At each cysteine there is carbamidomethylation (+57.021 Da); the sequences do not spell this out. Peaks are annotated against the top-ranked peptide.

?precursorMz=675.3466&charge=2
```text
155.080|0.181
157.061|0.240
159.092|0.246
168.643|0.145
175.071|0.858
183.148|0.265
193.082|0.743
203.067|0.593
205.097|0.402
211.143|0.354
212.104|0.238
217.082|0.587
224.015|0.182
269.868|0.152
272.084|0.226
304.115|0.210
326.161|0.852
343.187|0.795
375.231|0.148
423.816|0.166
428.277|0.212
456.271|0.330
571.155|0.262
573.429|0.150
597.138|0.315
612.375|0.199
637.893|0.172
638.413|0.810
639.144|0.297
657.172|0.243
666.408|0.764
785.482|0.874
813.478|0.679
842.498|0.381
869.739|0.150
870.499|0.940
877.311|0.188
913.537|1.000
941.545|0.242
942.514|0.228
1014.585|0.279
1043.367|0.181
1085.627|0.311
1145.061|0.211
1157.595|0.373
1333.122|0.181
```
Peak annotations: y2 +SS = 193.082 | b2 +WR = 343.187 | b3 +L = 456.271 | b5 +PL = 666.408 | b6 +F = 813.478 | b7 +G = 870.499 | b8 +A = 941.545 | y2-H2O = 175.071 | b2-NH3 = 326.161 | a3 = 428.277 | a5 = 638.413 | a6 = 785.482 | a7 = 842.498 | a8 = 913.537 | int. LP-CO = 183.148 | int. DS = 203.067 | int. FG = 205.097 | int. LP = 211.143 | int. TD = 217.082 | int. TDS = 304.115 | Imm-W = 159.092
Putative peptide: WRLPLFGATDSS, almost certain, 99%
Molecular formula: C62H92N16O18
Precursor error: +0.8 ppm
Backbone bonds with an ion: 7 of 11
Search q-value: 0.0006
Observed mass: 1348.679 Da
Residues the ladder does not order: W1-R2, P4-L5, T9-D10

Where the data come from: Biological source: Medicago x varia. The study examines how tannin supplementation affects the fate of dietary alfalfa protein along the ruminant digestive tract, using a dynamic in vitro digester under controlled conditions. Peptides and proteins released during digestion were identified by high-resolution LC-MS/MS with label-free quantitation. Peptides analyzed as is, no protease digest.